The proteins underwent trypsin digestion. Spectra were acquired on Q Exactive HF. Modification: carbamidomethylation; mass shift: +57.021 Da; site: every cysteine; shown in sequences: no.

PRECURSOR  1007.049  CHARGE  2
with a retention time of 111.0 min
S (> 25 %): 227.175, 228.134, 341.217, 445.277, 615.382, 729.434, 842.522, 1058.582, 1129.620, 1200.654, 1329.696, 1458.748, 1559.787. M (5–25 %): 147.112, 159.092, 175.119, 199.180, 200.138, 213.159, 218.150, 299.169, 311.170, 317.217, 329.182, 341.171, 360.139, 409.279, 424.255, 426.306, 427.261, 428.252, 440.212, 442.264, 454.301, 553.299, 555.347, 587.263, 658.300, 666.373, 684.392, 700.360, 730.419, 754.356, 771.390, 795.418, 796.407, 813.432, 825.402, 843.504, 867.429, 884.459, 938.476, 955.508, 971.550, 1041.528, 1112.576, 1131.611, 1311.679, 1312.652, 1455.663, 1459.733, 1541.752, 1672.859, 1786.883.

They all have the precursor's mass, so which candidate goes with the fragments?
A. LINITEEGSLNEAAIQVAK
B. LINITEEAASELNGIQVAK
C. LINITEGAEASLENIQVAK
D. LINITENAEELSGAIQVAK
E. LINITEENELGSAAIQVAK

B (LINITEEAASELNGIQVAK).

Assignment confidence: 0.99
Identified fragments: 147.112 [y1]; 199.180 [a2]; 200.138 [y2-H2O]; 218.150 [y2]; 227.175 [b2]; 228.134 [int IN]; 299.169 [int GIQ]; 311.170 [int NIT-H2O]; 317.217 [y3]; 329.182 [int NIT]; 341.217 [b3]; 360.139 [int TEE]; 426.306 [a4]; 428.252 [y4-NH3]; 442.264 [int INIT]; 445.277 [y4]; 454.301 [b4]; 555.347 [b5]; 615.382 [y6]; 684.392 [b6]; 771.390 [y15-H2O^2]; 795.418 [b7-H2O]; 796.407 [b7-NH3]; 813.432 [b7]; 938.476 [b9-NH3]; 955.508 [b9]; 971.550 [y9]; 1058.582 [y10]; 1129.620 [y11]; 1200.654 [y12]; 1311.679 [y13-H2O]; 1329.696 [y13]; 1458.748 [y14]; 1559.787 [y15]; 1672.859 [y16]